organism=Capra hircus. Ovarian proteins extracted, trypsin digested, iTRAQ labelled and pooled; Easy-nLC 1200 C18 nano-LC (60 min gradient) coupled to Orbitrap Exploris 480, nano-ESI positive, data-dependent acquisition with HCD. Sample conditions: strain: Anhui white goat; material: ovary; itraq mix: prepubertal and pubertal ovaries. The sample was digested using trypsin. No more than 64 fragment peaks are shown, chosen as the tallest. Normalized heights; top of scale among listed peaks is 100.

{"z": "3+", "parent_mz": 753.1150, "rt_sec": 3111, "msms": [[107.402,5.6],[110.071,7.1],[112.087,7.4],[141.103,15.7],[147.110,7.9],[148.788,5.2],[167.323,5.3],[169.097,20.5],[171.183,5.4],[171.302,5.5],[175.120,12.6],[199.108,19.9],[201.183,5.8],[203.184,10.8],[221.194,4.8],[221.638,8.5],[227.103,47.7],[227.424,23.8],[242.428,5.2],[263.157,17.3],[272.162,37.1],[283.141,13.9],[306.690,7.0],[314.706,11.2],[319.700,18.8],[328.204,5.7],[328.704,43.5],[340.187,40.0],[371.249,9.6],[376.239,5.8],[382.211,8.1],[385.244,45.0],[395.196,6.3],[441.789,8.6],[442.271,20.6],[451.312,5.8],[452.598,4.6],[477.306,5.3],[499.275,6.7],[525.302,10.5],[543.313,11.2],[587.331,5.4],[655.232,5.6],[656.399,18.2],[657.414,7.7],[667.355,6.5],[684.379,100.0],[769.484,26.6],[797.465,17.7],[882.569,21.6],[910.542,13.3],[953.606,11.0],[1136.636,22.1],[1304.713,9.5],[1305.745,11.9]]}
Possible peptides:
1. [iTRAQ8plex]-HTLLLAPAPELLPANVAGR (confidence 99%)
Molecular formula: C96[13C]7H173N28[15N]O27 | Precursor error: -1.3 ppm | Backbone bonds with an ion: 12 of 18 | Neutral mass: 2256.323 Da | Residues whose order the peaks leave open: P7-A8, P9-E10, A14-G18
Peaks accounted for: 175.120: y1, 587.331: y6, 684.379: y7, 797.465: y8, 910.542: y9, 1136.636: y11, 1304.713: y13, 442.271: b1, 221.638: b1(2+), 543.313: b2, 272.162: b2(2+), 656.399: b3, 328.704: b3(2+), 769.484: b4, 385.244: b4(2+), 882.569: b5, 441.789: b5(2+), 953.606: b6, 477.306: b6(2+), 667.355: y7-17, 525.302: b2-18, 263.157: b2-18(2+), 319.700: b3-18(2+), 376.239: b4-18(2+), 141.103: int(AP-28), 169.097: int(AP), 199.108: int(PE-28), 227.103: int(PE), 283.141: int(PAN), 340.187: int(PEL), 110.071: imm. H, 112.087: imm. R-17